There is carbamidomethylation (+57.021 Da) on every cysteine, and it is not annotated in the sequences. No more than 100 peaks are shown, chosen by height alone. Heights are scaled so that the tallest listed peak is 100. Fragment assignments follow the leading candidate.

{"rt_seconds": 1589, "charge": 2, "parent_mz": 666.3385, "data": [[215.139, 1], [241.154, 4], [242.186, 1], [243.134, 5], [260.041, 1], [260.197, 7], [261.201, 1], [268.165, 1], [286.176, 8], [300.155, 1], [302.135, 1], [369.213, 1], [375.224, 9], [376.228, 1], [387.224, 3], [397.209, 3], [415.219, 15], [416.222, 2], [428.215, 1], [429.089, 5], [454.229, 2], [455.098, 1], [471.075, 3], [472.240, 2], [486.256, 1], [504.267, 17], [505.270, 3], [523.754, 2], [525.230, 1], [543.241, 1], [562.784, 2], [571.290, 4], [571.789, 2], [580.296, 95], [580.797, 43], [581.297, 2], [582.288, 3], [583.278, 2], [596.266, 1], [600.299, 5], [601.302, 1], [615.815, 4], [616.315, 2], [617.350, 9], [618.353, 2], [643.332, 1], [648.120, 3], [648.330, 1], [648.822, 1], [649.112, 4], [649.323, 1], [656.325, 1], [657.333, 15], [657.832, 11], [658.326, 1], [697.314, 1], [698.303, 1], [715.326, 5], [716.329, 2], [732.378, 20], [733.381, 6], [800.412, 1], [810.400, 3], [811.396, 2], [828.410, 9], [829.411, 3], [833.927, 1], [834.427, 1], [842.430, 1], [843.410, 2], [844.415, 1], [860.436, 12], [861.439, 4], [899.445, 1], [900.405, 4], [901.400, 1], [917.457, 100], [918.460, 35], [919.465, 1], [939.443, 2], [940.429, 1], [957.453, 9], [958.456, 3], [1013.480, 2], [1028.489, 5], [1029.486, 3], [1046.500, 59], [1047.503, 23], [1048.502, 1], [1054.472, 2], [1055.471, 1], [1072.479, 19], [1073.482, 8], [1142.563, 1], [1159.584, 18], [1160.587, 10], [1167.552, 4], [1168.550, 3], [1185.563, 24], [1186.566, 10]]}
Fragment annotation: 260.197 [y2 +IK] | 375.224 [y3 +D] | 504.267 [y4 +E] | 617.350 [y5 +I] | 732.378 [y6 +D] | 860.436 [y7 +Q] | 917.457 [y8 +G] | 1046.500 [y9 +E] | 523.754 [y9++] | 1159.584 [y10 +L] | 580.296 [y10++] | 615.815 [y11++ +A] | 286.176 [b3 +TAL] | 415.219 [b4 +E] | 472.240 [b5 +G] | 600.299 [b6 +Q] | 715.326 [b7 +D] | 828.410 [b8 +I] | 957.453 [b9 +E] | 1072.479 [b10 +D] | 1185.563 [b11 +I] | 242.186 [y2-H2O] | 486.256 [y4-H2O] | 842.430 [y7-H2O] | 843.410 [y7-NH3] | 899.445 [y8-H2O] | 1028.489 [y9-H2O] | 1142.563 [y10-NH3] | 571.290 [y10-H2O++] | 268.165 [b3-H2O] | 397.209 [b4-H2O] | 454.229 [b5-H2O] | 582.288 [b6-H2O] | 583.278 [b6-NH3] | 697.314 [b7-H2O] | 698.303 [b7-NH3] | 810.400 [b8-H2O] | 939.443 [b9-H2O] | 940.429 [b9-NH3] | 1054.472 [b10-H2O] | 1167.552 [b11-H2O] | 387.224 [a4] | 800.412 [a8] | 657.333 [parent-H2O++] | 215.139 [internal LE-CO] | 243.134 [internal LE] | 300.155 [internal LEG] | 428.215 [internal LEGQ] | 261.201 [y2 isotope] | 376.228 [y3 isotope] | 416.222 [b4 isotope] | 505.270 [y4 isotope] | 571.789 [y10-H2O++ isotope] | 580.797 [y10++ isotope] | 581.297 [y10++ 2nd isotope] | 601.302 [b6 isotope] | 616.315 [y11++ isotope] | 618.353 [y5 isotope] | 657.832 [parent-H2O++ isotope] | 716.329 [b7 isotope] | 733.381 [y6 isotope] | 829.411 [b8 isotope] | 844.415 [y7-NH3 isotope] | 861.439 [y7 isotope] | 918.460 [y8 isotope] | 919.465 [y8 2nd isotope] | 958.456 [b9 isotope] | 1029.486 [y9-H2O isotope] | 1047.503 [y9 isotope] | 1048.502 [y9 2nd isotope] | 1055.471 [b10-H2O isotope] | 1073.482 [b10 isotope] | 1160.587 [y10 isotope] | 1168.550 [b11-H2O isotope] | 1186.566 [b11 isotope]
Top hit: TALEGQDIEDIK (prob. 0.99)
Molecular formula: C56H94N14O23
Calculated mass: 1330.6616 Da
Bonds covered: 11 of 11
Organism: Staphylococcus aureus
Precursor neutral mass: 1330.662 Da
Residues whose order the peaks leave open: none

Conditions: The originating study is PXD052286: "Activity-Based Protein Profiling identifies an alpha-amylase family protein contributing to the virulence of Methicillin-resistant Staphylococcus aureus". In terms of species, the sample is from Staphylococcus aureus. Activity-based protein profiling was used to find active retaining glycosidases in methicillin-resistant Staphylococcus aureus as possible drug targets. Live USA300 JE2 cells were labelled with a cocktail of three biotinylated glycosidase probes or with DMSO vehicle, in three biological replicates, and the probe-bound proteins were enriched on streptavidin and identified by LC-MS/MS. Candidate enzymes were then tested by CRISPRi silencing for growth, biofilm formation and virulence. The sample: strain: USA300 JE2; material: cells; medium: tryptic soy agar with 100 mM MgCl2; time: 24 h growth; extract: streptavidin enrichment of probe-labelled proteins. Proteins were proteolysed with trypsin. Data were collected with CID fragmentation on LTQ Orbitrap.